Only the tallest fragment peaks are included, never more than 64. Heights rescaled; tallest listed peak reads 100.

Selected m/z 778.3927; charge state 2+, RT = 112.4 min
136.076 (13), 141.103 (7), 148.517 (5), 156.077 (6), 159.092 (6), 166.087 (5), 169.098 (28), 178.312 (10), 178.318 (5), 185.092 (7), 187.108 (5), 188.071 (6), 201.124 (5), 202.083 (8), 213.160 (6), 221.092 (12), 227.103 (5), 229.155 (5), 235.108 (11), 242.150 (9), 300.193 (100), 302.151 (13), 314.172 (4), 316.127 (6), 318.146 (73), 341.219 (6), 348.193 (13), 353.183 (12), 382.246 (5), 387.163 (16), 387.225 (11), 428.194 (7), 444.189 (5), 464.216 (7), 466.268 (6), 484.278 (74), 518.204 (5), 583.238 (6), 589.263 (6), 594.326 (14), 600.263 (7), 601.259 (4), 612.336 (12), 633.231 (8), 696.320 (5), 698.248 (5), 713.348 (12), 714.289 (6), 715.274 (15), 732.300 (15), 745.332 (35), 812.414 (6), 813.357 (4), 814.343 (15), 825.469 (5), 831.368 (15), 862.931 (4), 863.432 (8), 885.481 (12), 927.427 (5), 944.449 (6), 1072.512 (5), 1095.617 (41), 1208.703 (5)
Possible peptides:
- NSNAMDVVLQPSPAL: near certain
Modified residues: none | Molecular formula: C66H110N18O23S | Share of listed intensity explained: 52% | Bonds covered: 11 of 14 | From protein: Lysosomal alpha-glucosidase (GAA, P10253) | Protein positions: 314-328 | Species: Homo sapiens | Neutral mass: 1554.771 Da | Order not shown by the fragments: N1-S2, P13-L15
Identified fragments: int(PA-CO) 141.103 | int(PA) 169.098 | int(PS) 185.092 | b_2 202.083 | int(VL) 213.160 | int(LQ) 242.150 | y_3 300.193 | int(DVV) 314.172 | b_3 316.127 | int(VLQ) 341.219 | int(PSPA) 353.183 | b_4 387.163 | y_4 387.225 | y_5-H2O 466.268 | y_5 484.278 | b_5 518.204 | y_6-H2O 594.326 | y_6 612.336 | b_6 633.231 | b_7-H2O 714.289 | b_7-NH3 715.274 | b_7 732.300 | b_8-H2O 813.357 | b_8-NH3 814.343 | b_8 831.368 | b_9-NH3 927.427 | b_9 944.449 | b_10 1072.512

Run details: Sample species: Homo sapiens. Sample conditions: method: Orbitrap Fusion Lumos, chymotrypsin digest, EThcD. Protease used: chymotrypsin. Dissociation method: HCD.